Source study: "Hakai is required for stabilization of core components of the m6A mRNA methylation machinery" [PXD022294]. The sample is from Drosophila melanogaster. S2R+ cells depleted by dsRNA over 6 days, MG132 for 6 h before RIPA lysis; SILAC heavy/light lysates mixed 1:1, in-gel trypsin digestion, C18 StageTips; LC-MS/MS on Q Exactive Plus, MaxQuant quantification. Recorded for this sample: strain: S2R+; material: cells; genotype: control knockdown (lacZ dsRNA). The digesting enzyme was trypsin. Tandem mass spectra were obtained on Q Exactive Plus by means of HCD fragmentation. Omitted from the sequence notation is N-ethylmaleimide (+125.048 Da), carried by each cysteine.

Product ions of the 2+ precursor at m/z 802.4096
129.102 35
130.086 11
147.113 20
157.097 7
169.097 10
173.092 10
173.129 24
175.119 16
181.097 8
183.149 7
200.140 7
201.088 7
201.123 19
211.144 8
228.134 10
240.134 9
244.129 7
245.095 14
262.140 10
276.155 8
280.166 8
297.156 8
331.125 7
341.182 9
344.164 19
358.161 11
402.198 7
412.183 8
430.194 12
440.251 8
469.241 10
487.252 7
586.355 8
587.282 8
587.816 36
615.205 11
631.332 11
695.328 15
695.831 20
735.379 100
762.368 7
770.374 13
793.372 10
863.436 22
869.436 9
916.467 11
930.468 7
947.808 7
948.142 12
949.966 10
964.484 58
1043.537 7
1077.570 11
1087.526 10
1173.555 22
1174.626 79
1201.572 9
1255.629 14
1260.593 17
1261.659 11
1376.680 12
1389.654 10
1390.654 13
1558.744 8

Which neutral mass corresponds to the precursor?
1602.805 Da, where the mass equals 2 times (m/z − 1.00728).

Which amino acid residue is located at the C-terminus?
Arginine, i.e. R.

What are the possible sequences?
- AGVDSPITQPTQYAR, probability 0.99

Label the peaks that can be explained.
129.10: internal-GV-CO
157.10: internal-GV
175.12: y1
183.15: internal-PI-CO
200.14: a3
211.14: internal-PI
228.13: b3
402.20: a5
412.18: b5-H2O
430.19: b5
440.25: internal-PITQ
587.82: y10²⁺
631.33: y11²⁺
735.38: y6
863.44: y7
869.44: b9
964.48: y8
1077.57: y9
1174.63: y10
1261.66: y11
1376.68: y12

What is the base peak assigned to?
It is y6 at m/z 735.379: the last 6 residues (PTQYAR), charge 1+.